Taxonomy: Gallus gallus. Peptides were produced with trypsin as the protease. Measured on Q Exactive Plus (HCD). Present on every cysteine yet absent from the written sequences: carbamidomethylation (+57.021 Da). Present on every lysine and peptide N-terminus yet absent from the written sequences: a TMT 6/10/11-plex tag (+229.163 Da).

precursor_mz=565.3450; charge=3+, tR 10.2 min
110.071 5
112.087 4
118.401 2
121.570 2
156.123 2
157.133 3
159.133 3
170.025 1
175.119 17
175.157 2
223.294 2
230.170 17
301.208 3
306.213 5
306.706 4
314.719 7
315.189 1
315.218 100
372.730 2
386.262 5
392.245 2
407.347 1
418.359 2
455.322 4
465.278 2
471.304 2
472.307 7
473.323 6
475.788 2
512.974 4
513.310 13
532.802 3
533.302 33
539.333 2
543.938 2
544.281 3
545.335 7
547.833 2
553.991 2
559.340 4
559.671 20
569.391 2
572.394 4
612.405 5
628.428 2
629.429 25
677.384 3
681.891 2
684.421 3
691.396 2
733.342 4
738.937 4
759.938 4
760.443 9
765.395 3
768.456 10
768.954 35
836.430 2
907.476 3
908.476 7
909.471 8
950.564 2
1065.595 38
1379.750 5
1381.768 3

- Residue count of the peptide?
  It contains 8 residues.

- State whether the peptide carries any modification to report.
  The answer is no.

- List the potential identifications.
  AYKEDPKR
Confidence: 95%

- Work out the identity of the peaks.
  y1 at 175.12; y3 at 629.43; y3++ at 315.22; y4++ at 372.73; y7+++ at 465.28; b1 at 301.21; b4 at 950.56; b4++ at 475.79; b5 at 1065.60; b5++ at 533.30; y3-NH3 at 612.41; y3-NH3++ at 306.71; parent-H2O+++ at 559.34; parent-NH3+++ at 559.67; YKED internal at 765.40; R-NH3 immonium at 112.09; intact tag at 230.17